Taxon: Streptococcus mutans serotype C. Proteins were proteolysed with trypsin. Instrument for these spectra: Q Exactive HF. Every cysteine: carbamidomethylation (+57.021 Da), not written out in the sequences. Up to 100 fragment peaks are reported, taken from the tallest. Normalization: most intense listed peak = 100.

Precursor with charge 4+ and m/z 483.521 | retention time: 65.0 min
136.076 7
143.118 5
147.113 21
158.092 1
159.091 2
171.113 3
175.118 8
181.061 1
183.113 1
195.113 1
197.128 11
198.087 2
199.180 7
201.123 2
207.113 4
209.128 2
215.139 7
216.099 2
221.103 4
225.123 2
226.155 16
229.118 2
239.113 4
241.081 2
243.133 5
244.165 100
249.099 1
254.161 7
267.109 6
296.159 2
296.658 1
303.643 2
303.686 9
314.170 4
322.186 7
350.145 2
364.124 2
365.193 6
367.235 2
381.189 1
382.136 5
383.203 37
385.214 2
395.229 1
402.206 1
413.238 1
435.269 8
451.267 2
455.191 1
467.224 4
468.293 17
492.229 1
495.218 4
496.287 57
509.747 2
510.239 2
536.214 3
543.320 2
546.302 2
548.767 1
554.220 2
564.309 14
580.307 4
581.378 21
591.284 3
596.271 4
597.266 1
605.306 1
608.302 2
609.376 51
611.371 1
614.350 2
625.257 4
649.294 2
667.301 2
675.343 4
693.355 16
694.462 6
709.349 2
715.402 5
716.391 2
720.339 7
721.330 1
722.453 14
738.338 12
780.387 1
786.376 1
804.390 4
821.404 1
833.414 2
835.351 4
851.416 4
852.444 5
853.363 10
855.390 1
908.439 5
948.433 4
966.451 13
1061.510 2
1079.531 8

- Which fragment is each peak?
  y1 = 147.113 | internal-LD-CO = 201.123 | internal-HT-H2O = 221.103 | y2-H2O = 226.155 | internal-LD = 229.118 | internal-HT = 239.113 | y2 = 244.165 | internal-EH-H2O = 249.099 | b2 = 254.161 | internal-EH = 267.109 | internal-DEH-H2O = 364.124 | b3-H2O = 365.193 | internal-HTAA = 381.189 | internal-DEH = 382.136 | b3 = 383.203 | a4 = 468.293 | internal-LDEH = 495.218 | b4 = 496.287 | y10^2+ = 548.767 | a5 = 581.378 | y11^2+ = 605.306 | b5 = 609.376 | y6 = 614.350 | a6 = 694.462 | y7 = 715.402 | b6 = 722.453

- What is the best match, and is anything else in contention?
  RPELLLLDEHTAALDPK (almost certain)
Likely co-fragmented peptide: ELAVQSQEELFR, charge 3, m/z 483.58; its peaks: y1 = 175.118 | b2 = 243.133 | b3 = 314.170 | y2 = 322.186 | b4 = 413.238 | y3 = 435.269 | y4 = 564.309 | y5 = 693.355